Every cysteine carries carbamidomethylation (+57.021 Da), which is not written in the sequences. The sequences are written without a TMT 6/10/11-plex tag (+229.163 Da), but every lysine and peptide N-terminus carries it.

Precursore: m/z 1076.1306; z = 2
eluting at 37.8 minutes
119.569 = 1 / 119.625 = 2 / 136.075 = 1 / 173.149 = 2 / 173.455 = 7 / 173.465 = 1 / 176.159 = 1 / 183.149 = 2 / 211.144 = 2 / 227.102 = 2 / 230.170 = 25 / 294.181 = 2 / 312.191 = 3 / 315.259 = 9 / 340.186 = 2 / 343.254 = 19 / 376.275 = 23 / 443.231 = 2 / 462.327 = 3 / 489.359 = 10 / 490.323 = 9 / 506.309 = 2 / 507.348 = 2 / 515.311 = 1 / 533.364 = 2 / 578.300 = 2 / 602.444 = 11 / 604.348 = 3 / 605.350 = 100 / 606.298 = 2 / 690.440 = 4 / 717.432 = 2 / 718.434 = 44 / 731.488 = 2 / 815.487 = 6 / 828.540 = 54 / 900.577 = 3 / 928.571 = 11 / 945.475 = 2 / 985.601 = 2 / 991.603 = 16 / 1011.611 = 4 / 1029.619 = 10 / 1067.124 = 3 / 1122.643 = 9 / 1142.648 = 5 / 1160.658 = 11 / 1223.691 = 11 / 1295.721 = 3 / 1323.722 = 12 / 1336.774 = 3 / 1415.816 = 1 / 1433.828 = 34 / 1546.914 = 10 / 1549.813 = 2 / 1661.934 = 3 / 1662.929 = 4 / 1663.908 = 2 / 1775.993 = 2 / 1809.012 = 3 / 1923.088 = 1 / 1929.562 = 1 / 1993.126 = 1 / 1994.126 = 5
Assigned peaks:
imm Y	136.075
internal LP-CO	183.149
internal LP	211.144
internal PE	227.102
cleaved tag	230.170
internal PIT-H2O	294.181
internal PIT	312.191
a1	315.259
internal PEL	340.186
b1	343.254
y1	376.275
internal PITM	443.231
a2	462.327
y2	489.359
b2	490.323
y3	602.444
b3	605.350
internal PITMY	606.298
a4	690.440
b4	718.434
y4	731.488
b5	815.487
y5	828.540
a6	900.577
b6	928.571
y6	991.603
b7-H2O	1011.611
b7	1029.619
prec-H2O++	1067.124
y7	1122.643
b8-H2O	1142.648
b8	1160.658
y8	1223.691
a9	1295.721
b9	1323.722
y9	1336.774
y10-H2O	1415.816
y10	1433.828
y11	1546.914
b11	1549.813
y12	1661.934
y12 M+1	1662.929
b13	1775.993
y13	1809.012
Possible sequences:
1. LFDLPITMYPELLK	99%
Chemical formula: C98[13C]8H169N17[15N]2O25S
Mass error: -0.0 ppm
Explained intensity: 92%
Backbone bonds with an ion: 13 of 13
Source protein: Dynein axonemal heavy chain 10 (DNAH10, Q8IVF4)
Residues whose order the peaks leave open: none

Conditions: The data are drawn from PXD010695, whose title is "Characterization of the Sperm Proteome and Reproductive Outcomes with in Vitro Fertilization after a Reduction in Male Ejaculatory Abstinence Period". The sample comes from Homo sapiens. Conditions of this sample: material: sperm from semen; clinical group: normal. The protease used was trypsin. Spectra from Orbitrap Fusion, fragmentation method HCD.